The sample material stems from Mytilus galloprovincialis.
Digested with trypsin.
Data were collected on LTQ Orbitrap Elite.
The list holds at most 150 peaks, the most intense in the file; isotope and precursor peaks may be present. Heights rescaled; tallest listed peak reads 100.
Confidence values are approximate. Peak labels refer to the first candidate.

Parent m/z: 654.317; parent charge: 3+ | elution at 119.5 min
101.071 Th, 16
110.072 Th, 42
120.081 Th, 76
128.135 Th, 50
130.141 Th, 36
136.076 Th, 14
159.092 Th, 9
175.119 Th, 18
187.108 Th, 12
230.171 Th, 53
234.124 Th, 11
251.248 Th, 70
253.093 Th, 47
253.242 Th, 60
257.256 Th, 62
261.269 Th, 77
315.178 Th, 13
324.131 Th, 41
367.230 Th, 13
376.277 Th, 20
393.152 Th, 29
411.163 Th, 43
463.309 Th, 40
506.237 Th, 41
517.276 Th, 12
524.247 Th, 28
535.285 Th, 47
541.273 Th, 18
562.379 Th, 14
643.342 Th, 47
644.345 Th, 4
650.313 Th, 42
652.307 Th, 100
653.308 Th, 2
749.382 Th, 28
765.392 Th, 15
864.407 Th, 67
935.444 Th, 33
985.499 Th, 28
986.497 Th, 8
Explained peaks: 175.12 y(1), 535.29 y(5), 650.31 y(6), 749.38 y(7), 864.41 y(8), 935.44 y(9), 253.09 b(2), 324.13 b(3), 411.16 b(4), 524.25 b(5), 652.31 b(6), 765.39 b(7), 315.18 y(3)-H2O, 517.28 y(5)-H2O, 393.15 b(4)-H2O, 506.24 b(5)-H2O, 101.07 immonium Q, 110.07 immonium H, 120.08 immonium F, 128.14 reporter ion, 130.14 reporter ion, 653.31 b(6)+i
Sequence: DHASIQINFADVDTTTGR (confidence 0.99)
Modified residues: none; Bond coverage: 12 of 17; Precursor neutral mass: 1959.929 Da